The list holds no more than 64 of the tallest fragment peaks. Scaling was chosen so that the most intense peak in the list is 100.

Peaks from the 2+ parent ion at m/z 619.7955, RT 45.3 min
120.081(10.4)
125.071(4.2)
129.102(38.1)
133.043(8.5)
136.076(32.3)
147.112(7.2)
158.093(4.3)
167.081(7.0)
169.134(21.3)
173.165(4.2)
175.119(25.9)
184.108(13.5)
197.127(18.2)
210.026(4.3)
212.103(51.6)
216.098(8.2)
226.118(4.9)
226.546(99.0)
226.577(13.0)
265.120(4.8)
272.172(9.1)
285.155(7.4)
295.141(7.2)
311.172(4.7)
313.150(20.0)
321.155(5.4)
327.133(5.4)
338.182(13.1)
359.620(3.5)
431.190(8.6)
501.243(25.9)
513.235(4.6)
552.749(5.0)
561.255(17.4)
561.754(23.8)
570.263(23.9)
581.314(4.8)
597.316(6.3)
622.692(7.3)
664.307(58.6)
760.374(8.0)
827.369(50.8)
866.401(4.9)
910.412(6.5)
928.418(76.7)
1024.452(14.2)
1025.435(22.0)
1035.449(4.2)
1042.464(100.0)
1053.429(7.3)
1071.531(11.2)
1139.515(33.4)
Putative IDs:
* VPNTYYYYR (0.99)
Elemental formula: C60H79N13O16
Mass error: -0.3 ppm
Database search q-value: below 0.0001
Source protein: Uncharacterized protein (Ferpe_1343, H9UD27)
Observed mass: 1237.576 Da
Peak labels: 175.119 is y(1), 338.182 is y(2), 501.243 is y(3), 664.307 is y(4), 827.369 is y(5), 928.418 is y(6), 1042.464 is y(7), 1139.515 is y(8), 570.263 is y(8)^2, 197.127 is b(2), 311.172 is b(3), 158.093 is y(1)-NH3, 321.155 is y(2)-NH3, 910.412 is y(6)-H2O, 1024.452 is y(7)-H2O, 1025.435 is y(7)-NH3, 561.255 is y(8)-H2O^2, 561.754 is y(8)-NH3^2, 169.134 is a(2), 184.108 is internal PN-CO, 212.103 is internal PN, 216.098 is internal NT, 265.120 is internal TY, 295.141 is internal PNT-H2O, 313.150 is internal PNT, 327.133 is internal YY, 136.076 is Y immonium

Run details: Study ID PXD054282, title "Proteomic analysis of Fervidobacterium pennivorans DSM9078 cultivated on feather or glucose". The sample analysed here came from Fervidobacterium pennivorans DSM 9078. The peptides result from digestion with trypsin. The spectra were recorded on Orbitrap Exploris 480.